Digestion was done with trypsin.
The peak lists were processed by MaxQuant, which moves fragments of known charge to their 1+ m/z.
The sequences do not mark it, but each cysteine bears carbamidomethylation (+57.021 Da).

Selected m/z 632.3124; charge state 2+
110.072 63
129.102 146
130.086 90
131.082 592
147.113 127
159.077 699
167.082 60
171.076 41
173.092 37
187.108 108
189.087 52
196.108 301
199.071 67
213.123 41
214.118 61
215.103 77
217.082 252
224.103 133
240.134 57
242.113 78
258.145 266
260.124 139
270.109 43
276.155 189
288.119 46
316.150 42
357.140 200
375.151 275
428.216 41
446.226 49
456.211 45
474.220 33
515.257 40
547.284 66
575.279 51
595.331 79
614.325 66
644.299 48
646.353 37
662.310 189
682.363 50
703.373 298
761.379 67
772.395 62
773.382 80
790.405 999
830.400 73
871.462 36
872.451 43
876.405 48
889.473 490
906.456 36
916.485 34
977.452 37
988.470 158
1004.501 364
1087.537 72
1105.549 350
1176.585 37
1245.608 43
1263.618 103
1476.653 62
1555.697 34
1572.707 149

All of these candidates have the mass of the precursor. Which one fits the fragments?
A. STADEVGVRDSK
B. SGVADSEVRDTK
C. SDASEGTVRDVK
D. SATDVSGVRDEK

It is D, SATDVSGVRDEK. Matched b and y fragment ions: 7 for A, 2 for B, 2 for C and 15 for D.

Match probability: 0.99
Peak annotations:
y1-H2O 129.102
y1-NH3 130.086
a2 131.082
y1 147.113
b2 159.077
int(AT) 173.092
int(VS) 187.108
int(TD-CO) 189.087
int(TD-H2O) 199.071
int(DV) 215.103
int(TD) 217.082
b3-H2O 242.113
y2-H2O 258.145
b3 260.124
int(ATD-H2O) 270.109
y2 276.155
int(ATD) 288.119
int(TDV) 316.150
b4-H2O 357.140
b4 375.151
b9-H2O²⁺ 428.216
a5 446.226
b5-H2O 456.211
b5 474.220
y4 547.284
y5 646.353
y6 703.373
y7-H2O 772.395
y7-NH3 773.382
y7 790.405
y8-H2O 871.462
y8-NH3 872.451
y8 889.473
b10 988.470
y9 1004.501
y10-H2O 1087.537
y10 1105.549
y11 1176.585
precursor 1263.618